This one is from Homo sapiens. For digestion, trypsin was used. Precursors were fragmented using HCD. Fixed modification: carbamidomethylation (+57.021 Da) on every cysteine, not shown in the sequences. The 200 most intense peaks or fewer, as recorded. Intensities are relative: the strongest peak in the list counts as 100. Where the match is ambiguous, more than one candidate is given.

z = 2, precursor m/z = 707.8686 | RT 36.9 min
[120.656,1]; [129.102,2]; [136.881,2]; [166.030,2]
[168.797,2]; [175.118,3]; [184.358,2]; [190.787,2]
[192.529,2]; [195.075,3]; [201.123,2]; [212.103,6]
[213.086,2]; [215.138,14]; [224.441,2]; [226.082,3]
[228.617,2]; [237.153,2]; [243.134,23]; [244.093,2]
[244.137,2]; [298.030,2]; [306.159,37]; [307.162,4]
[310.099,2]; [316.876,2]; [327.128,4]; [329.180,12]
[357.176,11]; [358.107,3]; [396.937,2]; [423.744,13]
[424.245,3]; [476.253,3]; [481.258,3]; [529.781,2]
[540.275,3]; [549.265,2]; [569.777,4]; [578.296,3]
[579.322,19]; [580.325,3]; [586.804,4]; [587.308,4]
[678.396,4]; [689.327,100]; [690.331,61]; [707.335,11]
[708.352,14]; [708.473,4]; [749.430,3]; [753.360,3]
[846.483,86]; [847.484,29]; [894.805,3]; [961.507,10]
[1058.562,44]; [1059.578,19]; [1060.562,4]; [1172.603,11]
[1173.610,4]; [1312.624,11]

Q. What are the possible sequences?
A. IQ(deam)NPDPAVYQLR
Match confidence: 0.99
Other contenders: none close

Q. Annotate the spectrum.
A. 175.118 (y1+) | 579.322 (y4+) | 678.396 (y5+) | 749.430 (y6+) | 846.483 (y7+) | 423.744 (y7++) | 961.507 (y8+) | 481.258 (y8++) | 1058.562 (y9+) | 529.781 (y9++) | 1172.603 (y10+) | 586.804 (y10++) | 243.134 (b2+) | 357.176 (b3+) | 578.296 (y10-NH3++) | 215.138 (a2+) | 329.180 (a3+) | 212.103 (int NP) | 213.086 (int PD) | 244.093 (int Q(deam)N) | 327.128 (int NPD) | 244.137 (b2+ isotope) | 424.245 (y7++ isotope) | 580.325 (y4+ isotope) | 587.308 (y10++ isotope) | 847.484 (y7+ isotope) | 1173.610 (y10+ isotope)

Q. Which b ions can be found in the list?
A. b2 and b3.